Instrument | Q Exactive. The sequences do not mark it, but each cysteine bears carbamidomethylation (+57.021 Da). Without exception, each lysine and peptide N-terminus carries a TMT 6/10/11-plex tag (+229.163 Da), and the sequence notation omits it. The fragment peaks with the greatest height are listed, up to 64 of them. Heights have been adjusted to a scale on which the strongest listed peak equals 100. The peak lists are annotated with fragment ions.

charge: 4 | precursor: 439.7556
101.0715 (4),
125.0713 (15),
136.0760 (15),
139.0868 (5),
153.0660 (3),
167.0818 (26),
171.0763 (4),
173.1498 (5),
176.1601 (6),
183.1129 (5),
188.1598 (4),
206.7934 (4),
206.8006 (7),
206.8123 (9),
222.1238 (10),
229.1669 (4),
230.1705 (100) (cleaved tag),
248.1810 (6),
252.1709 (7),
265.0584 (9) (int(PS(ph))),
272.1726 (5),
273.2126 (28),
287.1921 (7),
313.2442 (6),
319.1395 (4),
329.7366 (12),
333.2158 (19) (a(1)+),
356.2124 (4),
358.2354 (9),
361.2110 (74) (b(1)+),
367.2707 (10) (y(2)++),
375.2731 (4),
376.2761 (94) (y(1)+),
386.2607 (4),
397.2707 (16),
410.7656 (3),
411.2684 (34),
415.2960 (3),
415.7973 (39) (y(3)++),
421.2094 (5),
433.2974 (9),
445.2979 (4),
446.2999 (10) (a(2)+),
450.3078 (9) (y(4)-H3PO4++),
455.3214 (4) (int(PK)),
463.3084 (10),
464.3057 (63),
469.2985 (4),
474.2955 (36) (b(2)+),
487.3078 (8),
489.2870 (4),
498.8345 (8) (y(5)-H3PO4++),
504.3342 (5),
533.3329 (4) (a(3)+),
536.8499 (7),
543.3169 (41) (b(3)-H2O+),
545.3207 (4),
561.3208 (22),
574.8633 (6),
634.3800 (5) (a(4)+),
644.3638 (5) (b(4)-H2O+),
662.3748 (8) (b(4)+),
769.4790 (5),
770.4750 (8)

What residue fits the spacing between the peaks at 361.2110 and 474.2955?
The peaks are 113.0845 apart, matching leucine or isoleucine (L/I) with residue mass 113.0841.

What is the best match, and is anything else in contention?
MISTPS(ph)PKK
Reliability: 99%

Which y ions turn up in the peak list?
y1, y2 and y3.

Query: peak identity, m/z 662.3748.
The peak at m/z 662.3748 is b(4)+: the first 4 residues (MIST), charge 1+.